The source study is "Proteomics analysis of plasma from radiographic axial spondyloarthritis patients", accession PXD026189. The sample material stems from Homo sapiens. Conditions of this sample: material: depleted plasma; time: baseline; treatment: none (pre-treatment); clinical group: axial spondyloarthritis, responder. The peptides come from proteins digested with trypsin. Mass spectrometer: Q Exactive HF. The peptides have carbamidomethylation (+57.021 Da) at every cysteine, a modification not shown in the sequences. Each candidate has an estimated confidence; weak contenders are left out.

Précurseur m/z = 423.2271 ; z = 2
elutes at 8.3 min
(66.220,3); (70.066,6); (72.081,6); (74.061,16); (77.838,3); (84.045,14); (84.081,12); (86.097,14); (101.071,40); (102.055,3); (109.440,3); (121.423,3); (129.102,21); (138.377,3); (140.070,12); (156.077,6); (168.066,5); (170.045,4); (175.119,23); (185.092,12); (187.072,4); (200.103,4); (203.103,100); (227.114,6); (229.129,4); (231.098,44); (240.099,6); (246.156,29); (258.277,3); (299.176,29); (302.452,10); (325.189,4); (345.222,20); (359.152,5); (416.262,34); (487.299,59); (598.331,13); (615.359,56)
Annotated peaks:
m/z 175.119: y(1) +R
m/z 246.156: y(2) +A
m/z 345.222: y(3) +V
m/z 416.262: y(4) +A
m/z 487.299: y(5) +A
m/z 615.359: y(6) +Q
m/z 231.098: b(2) +TE
m/z 359.152: b(3) +Q
m/z 229.129: y(2)-NH3
m/z 598.331: y(6)-NH3
m/z 74.061: a(1)
m/z 203.103: a(2)
m/z 200.103: internal-QA
m/z 72.081: imm V
m/z 84.045: imm E-H2O
m/z 101.071: imm Q
m/z 102.055: imm E
Candidate: TEQAAVAR
Match confidence: 99%
Chemical formula: C34H60N12O13; Theoretical neutral mass: 844.4403 Da; Backbone bonds with an ion: 6 of 7; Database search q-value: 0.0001; Source protein: Coagulation factor XII (F12, P00748); Protein positions: 153-160; Neutral mass: 844.440 Da; Residues the ladder does not order: T1-E2